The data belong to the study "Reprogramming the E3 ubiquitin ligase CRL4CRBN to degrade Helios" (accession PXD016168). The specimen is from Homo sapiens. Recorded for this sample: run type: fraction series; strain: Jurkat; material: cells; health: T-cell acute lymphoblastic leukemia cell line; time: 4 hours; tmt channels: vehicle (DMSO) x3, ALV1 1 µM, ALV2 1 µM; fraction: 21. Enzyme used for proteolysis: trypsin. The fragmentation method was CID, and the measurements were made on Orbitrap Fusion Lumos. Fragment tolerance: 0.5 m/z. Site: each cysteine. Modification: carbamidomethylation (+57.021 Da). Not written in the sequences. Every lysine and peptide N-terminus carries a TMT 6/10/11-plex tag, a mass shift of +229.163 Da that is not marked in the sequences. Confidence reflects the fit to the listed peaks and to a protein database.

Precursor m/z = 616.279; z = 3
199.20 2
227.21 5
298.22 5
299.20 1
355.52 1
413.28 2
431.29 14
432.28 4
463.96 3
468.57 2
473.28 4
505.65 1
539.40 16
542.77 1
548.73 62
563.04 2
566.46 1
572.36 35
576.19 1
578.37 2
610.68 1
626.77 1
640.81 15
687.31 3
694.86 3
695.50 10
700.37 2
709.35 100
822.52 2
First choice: none found
Observed mass: 1845.815 Da